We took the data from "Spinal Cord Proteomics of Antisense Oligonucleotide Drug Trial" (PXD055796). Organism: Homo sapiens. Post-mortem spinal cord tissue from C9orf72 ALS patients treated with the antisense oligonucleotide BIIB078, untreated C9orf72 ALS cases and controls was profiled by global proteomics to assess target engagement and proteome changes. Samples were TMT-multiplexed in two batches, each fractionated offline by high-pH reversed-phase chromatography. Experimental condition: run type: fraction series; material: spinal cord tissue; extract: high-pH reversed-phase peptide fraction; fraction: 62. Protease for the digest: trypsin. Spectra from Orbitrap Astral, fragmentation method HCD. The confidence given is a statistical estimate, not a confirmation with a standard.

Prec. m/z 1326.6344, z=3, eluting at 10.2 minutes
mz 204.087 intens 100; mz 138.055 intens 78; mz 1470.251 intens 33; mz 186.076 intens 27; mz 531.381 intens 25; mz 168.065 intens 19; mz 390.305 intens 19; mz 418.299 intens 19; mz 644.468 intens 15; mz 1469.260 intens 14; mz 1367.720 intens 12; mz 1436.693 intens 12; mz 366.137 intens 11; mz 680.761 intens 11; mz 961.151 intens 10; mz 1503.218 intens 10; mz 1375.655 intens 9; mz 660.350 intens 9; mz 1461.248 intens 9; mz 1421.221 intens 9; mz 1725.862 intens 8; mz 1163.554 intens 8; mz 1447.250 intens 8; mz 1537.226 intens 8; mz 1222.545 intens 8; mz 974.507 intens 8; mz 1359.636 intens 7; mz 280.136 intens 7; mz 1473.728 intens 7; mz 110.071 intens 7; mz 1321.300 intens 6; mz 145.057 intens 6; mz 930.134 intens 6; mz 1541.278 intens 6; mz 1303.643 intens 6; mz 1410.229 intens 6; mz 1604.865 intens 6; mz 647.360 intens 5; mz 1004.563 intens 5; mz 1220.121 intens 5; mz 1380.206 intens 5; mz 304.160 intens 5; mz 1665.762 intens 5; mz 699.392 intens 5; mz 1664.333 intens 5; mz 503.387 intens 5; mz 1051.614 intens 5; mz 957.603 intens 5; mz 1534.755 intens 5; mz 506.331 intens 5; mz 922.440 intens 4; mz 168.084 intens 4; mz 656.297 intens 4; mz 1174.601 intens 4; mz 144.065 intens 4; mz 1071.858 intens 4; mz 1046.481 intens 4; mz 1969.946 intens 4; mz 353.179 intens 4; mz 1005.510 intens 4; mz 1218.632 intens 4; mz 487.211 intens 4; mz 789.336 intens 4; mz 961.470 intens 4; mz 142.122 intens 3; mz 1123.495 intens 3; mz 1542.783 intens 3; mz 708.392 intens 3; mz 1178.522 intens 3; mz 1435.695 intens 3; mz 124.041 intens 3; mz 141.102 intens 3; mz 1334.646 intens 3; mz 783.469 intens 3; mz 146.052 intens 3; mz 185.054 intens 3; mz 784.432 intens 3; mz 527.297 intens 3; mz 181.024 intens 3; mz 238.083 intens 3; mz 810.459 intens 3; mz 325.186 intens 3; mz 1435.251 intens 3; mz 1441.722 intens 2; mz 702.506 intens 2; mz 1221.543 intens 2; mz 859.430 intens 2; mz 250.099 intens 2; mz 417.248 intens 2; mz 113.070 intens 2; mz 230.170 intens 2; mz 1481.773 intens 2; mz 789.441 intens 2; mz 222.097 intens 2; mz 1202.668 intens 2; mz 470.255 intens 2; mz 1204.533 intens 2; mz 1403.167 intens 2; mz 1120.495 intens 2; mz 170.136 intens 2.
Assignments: 138.055 (oxonium HexNAc fragment), 144.065 (oxonium HexNAc fragment), 168.065 (oxonium HexNAc-2H2O), 186.076 (oxonium HexNAc-H2O), 204.087 (oxonium HexNAc), 304.160 (y2), 366.137 (oxonium HexHexNAc), 390.305 (a1), 417.248 (y3), 418.299 (b1), 503.387 (a2), 527.297 (y4-H2O), 531.381 (b2), 644.468 (b3), 859.430 (y7), 957.603 (b6), 1120.495 (y9), 1204.533 (y10-NH3), 1221.543 (y10), 1334.646 (y11), 1367.720 (Y0++), 1435.695 (y12), 1469.260 (Y1++), 1534.755 (y13)
Suggested sequence: (+304.21)-IIISPEENVTLTC(+57.02)TAENQLER carrying about 1241 Da of N-glycan of unsettled composition, taking the precursor as the M+2 isotope peak
Estimated confidence: very likely